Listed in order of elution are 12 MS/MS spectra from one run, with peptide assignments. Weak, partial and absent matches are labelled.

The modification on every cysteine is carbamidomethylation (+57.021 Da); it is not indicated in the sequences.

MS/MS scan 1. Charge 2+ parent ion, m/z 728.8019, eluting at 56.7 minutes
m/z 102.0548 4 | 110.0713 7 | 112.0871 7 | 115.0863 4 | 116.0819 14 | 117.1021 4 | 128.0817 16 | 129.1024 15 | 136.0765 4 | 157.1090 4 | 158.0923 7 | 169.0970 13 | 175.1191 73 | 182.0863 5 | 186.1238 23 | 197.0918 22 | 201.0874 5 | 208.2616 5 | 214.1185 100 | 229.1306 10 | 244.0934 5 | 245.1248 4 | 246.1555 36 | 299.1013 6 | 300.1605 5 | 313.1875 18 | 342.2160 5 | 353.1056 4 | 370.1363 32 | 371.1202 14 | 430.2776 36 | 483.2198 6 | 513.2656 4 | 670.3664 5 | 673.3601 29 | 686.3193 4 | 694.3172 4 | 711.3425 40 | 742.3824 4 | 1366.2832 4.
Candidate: no peptide assigned

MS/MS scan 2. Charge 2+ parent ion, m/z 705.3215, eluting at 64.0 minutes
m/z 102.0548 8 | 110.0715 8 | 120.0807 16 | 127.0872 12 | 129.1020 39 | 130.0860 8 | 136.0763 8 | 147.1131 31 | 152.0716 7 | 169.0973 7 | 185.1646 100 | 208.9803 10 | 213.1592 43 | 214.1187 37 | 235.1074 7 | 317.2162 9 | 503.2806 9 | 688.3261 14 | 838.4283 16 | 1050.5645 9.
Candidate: no peptide assigned

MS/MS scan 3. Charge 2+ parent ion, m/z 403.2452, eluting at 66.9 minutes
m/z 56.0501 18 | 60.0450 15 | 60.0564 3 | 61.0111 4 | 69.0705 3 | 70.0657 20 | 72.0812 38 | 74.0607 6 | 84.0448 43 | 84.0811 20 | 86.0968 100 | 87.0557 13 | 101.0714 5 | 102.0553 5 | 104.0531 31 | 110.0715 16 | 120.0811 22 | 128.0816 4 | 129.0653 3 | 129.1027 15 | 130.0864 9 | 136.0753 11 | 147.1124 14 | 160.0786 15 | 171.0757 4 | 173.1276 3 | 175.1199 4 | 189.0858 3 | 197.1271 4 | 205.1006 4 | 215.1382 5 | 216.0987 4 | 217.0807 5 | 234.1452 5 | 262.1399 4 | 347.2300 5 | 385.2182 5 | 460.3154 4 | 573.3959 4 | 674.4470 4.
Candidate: MTLLLSK (confident, 98%)
PTMs: none | Chemical formula: C36H68N8O10S | Mass error: -2.6 ppm | Explained intensity: 47%
Peaks accounted for: S immonium 60.0450; T immonium 74.0607; K-NH3 immonium 84.0811; L/I immonium 86.0968; M immonium 104.0531; y1-H2O 129.1027; y1-NH3 130.0864; y1 147.1124; a2 205.1006; y2 234.1452; y3 347.2300; y4 460.3154; y5 573.3959; y6 674.4470

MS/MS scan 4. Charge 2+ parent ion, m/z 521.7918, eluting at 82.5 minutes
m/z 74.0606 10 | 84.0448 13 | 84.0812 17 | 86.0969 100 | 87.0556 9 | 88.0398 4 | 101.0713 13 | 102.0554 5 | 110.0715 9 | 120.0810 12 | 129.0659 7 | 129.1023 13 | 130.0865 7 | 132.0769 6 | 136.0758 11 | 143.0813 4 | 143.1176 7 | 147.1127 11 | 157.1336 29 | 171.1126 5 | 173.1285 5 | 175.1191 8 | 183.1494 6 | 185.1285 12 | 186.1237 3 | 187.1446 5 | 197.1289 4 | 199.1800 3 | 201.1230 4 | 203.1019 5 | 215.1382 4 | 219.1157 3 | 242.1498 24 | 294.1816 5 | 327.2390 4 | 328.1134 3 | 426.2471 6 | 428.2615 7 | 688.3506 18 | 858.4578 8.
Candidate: ALGLPDDTIK (likely, 65%)
Peaks accounted for: T immonium 74.0606; K-NH3 immonium 84.0812; L/I immonium 86.0969; D immonium 88.0398; y1-H2O 129.1023; y1-NH3 130.0865; int(LG-CO) 143.1176; y1 147.1127; a2 157.1336; int(LG) 171.1126; b2 185.1285; int(TI-CO) 187.1446; int(TI-H2O) 197.1289; int(TI) 215.1382; b3 242.1498; int(PDD) 328.1134; y6 688.3506; y8 858.4578

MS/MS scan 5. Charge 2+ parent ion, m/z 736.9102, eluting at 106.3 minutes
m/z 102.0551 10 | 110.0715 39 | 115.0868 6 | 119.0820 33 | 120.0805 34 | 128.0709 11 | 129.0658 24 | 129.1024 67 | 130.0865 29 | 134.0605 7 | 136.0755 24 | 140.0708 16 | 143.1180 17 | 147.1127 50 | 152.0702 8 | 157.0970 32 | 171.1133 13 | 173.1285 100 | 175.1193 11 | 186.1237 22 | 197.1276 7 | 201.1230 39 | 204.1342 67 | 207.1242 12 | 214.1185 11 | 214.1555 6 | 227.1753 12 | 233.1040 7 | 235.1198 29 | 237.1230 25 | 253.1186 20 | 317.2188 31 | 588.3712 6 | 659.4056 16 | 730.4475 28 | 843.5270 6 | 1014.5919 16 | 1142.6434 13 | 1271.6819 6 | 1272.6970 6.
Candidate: no peptide assigned
A peptide near this m/z would explain some peaks: TVEGAGNIAAATGLVK [z=2] - y1 147.1127; b2 201.1230; y6 588.3712; y7 659.4056; y8 730.4475; y9 843.5270; y11 1014.5919

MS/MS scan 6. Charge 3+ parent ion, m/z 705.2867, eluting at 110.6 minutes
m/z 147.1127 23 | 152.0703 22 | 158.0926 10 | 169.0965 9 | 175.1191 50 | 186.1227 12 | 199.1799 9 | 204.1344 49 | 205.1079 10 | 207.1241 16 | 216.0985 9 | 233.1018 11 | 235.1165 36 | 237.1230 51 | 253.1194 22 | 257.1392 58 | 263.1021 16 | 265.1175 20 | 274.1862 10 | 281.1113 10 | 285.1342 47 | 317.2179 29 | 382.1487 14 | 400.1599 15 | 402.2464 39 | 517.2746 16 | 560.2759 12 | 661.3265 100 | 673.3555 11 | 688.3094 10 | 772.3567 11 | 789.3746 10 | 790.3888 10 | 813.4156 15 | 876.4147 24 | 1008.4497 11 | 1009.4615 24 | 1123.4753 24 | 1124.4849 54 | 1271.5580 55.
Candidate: unassigned

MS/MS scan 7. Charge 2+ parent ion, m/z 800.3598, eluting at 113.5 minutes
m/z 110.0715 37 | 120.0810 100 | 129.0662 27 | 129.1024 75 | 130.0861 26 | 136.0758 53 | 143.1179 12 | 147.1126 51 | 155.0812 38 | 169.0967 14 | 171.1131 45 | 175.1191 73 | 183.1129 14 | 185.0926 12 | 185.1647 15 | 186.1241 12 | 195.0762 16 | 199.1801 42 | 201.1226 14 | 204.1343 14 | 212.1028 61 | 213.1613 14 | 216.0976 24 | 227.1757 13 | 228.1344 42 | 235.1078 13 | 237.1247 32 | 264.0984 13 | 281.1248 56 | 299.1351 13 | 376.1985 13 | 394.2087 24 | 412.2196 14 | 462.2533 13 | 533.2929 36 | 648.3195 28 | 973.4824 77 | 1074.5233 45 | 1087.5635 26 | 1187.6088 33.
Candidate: none found

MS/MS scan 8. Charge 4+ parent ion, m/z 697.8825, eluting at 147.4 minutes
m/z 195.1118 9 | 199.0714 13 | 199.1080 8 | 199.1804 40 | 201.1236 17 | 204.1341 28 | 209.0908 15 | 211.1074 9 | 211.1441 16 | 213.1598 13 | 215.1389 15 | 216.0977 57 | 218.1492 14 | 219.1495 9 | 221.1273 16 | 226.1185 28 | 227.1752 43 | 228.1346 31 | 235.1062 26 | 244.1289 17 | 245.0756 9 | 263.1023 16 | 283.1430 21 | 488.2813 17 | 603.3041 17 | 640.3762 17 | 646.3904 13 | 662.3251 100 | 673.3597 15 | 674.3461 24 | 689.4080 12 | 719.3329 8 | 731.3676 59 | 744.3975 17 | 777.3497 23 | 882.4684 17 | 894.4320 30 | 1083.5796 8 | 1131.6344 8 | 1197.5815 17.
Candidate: unknown

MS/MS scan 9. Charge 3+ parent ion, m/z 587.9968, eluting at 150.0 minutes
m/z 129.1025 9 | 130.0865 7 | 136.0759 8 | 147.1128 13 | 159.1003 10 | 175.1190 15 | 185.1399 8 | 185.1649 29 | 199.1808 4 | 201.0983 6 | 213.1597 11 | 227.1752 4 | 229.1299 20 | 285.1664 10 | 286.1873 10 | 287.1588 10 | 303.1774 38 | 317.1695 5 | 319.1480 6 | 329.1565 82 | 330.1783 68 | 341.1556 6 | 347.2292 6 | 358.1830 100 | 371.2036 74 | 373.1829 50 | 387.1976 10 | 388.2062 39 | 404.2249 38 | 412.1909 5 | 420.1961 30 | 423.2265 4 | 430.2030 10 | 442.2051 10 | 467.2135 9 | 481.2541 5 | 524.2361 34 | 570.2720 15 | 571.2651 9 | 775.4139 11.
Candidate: VLTSFGEAIKNLDNLK (possible, 40%)
Peaks accounted for: y1-H2O 129.1025; y1-NH3 130.0865; y1 147.1128; a2 185.1649; b2 213.1597; y14^2 775.4139

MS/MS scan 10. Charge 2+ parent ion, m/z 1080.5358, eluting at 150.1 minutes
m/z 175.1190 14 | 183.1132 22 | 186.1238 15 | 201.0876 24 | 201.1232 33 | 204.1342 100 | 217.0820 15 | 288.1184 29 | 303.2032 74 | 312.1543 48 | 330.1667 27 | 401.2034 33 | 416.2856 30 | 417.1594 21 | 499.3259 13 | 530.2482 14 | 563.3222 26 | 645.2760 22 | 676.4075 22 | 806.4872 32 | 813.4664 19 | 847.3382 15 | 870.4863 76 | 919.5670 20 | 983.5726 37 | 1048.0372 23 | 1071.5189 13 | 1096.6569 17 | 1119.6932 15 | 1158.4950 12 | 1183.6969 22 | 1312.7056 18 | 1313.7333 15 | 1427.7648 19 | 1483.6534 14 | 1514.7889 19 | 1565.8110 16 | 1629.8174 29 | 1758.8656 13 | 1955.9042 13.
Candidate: unidentified

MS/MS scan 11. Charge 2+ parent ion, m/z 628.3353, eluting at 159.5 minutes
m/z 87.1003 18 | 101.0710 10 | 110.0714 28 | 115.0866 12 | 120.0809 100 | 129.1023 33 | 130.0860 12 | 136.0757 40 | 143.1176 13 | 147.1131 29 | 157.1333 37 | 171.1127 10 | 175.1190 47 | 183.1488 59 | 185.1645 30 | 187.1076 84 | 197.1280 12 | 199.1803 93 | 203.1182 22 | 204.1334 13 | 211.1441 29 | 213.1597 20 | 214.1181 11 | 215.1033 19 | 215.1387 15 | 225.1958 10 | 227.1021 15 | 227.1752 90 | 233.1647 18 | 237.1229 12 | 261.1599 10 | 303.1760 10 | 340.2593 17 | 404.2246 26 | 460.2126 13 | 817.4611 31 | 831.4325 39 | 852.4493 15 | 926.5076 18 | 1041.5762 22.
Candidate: unassigned

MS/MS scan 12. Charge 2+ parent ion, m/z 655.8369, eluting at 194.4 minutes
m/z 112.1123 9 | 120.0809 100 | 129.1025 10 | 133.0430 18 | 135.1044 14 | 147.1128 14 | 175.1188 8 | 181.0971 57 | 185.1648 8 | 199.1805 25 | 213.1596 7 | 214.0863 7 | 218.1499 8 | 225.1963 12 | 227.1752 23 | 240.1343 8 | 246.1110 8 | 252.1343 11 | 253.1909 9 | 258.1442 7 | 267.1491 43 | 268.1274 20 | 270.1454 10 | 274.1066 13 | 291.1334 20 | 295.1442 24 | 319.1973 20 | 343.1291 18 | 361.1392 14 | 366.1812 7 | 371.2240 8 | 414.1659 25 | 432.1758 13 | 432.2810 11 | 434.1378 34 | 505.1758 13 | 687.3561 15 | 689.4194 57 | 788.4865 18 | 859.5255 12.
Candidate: no peptide assigned

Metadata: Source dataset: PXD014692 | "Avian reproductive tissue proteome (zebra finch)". The sample is from Taeniopygia guttata. Sample details: run type: fraction series; extract: RIPA buffer protein extract, SDS-PAGE in-gel tryptic digest. Enzyme used for proteolysis: trypsin. Tandem mass spectra were obtained on Q Exactive by means of HCD fragmentation.